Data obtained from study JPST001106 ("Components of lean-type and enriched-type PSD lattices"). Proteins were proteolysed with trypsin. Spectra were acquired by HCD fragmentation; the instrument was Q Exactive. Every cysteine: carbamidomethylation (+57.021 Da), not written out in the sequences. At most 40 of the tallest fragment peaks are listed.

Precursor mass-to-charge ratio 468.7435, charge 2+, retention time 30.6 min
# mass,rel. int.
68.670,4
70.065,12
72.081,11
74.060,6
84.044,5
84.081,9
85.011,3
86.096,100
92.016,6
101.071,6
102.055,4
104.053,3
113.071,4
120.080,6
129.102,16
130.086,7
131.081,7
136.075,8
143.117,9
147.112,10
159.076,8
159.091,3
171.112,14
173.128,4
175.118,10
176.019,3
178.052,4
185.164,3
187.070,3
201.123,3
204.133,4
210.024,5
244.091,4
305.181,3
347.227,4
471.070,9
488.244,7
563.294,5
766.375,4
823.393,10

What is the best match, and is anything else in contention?
LGSSMNSIK - 0.99

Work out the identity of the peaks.
86.096 is immonium L/I, 129.102 is y1-18, 171.112 is b2, 823.393 is y8, 147.112 is y1, 143.117 is a2, 84.081 is immonium K-17, 130.086 is y1-17, 766.375 is y7, 173.128 is internal-SI-28, 347.227 is y3, 104.053 is immonium M, 201.123 is internal-SI

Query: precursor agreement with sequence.
-2.3 ppm, based on a calculated m/z of 468.7446.

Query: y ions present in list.
y1, y3, y7 and y8.

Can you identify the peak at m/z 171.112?
That peak, m/z 171.112, is b2: the first 2 residues (LG), charge 1+.